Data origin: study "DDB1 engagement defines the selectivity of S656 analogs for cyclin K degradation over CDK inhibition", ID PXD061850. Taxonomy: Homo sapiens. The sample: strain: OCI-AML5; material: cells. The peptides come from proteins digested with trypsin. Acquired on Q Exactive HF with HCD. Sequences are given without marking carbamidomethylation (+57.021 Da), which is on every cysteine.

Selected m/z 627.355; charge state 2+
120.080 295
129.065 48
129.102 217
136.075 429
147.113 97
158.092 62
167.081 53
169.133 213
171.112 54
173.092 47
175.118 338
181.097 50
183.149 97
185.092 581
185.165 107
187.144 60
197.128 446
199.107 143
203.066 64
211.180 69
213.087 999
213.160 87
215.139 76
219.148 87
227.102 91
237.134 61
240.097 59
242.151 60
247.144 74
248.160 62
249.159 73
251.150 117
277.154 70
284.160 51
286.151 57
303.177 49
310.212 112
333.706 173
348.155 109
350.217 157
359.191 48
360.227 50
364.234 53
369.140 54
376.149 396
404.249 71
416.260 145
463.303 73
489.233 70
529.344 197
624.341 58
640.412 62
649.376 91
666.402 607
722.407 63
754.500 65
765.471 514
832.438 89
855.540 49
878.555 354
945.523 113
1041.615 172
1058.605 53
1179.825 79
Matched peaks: 175.118 [y1]; 303.177 [y2]; 416.260 [y3]; 529.344 [y4]; 666.402 [y5]; 333.706 [y5++]; 765.471 [y6]; 878.555 [y7]; 1041.615 [y8]; 213.087 [b2]; 376.149 [b3]; 489.233 [b4]; 158.092 [y1-NH3]; 286.151 [y2-NH3]; 649.376 [y5-NH3]; 185.092 [a2]; 348.155 [a3]; 185.165 [int(LV-CO)]; 213.160 [int(LV)]; 237.134 [int(VH)]; 242.151 [int(IQ)]; 249.159 [int(YL-CO)]; 251.150 [int(HL)]; 277.154 [int(YL)]; 350.217 [int(LVH)]; 364.234 [int(HLI)]; 463.303 [int(LVHL)]; 136.075 [imm. Y]
Possible peptides:
1. (+26.02)-DAYLVHLIQR | highly likely
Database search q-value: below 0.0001
Protein: Probable ATP-dependent RNA helicase DDX49 (DDX49, Q9Y6V7)
Organism: Homo sapiens
Neutral mass: 1252.695 Da